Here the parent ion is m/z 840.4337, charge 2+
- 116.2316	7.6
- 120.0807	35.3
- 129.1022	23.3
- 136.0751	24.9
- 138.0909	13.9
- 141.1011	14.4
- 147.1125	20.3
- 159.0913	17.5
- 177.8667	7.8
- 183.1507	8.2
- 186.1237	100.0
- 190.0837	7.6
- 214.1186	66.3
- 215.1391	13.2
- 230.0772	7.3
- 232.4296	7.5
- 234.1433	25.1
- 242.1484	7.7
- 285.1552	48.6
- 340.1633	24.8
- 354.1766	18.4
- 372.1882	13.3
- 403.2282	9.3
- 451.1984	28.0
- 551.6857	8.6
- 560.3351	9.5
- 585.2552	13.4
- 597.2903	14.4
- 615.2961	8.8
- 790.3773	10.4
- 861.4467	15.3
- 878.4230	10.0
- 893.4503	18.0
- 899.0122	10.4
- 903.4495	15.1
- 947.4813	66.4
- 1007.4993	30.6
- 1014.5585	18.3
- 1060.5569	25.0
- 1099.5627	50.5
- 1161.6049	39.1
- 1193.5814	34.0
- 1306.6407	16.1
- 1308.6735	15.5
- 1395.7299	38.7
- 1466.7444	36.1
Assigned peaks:
* 147.1125 = y1
* 234.1433 = y2
* 560.3351 = y6
* 947.4813 = y10
* 1060.5569 = y11
* 1161.6049 = y12
* 1308.6735 = y13
* 1395.7299 = y14
* 1466.7444 = y15
* 214.1186 = b2
* 285.1552 = b3
* 372.1882 = b4
* 129.1022 = y1-H2O
* 354.1766 = b4-H2O
* 186.1237 = a2
* 215.1391 = internal TL
* 120.0807 = immonium F
Peptide call: [Carbamidomethyl]-GVASFTLSNADAAALSK
ID confidence: fair
Neutral mass: 1678.853 Da

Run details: Biological source: Flavobacterium johnsoniae. Conditions of this sample: strain: CJ1827 (streptomycin-resistant derivative of ATCC 17061); material: cell lysate; medium: Casitone Yeast Extract (CYE); extract: anti-GFP co-immunoprecipitation after DSSO cross-linking. The peptides result from digestion with trypsin. For these measurements the instrument was Q Exactive Plus. Fragment peaks have been charge-reduced to 1+ wherever their charge could be determined.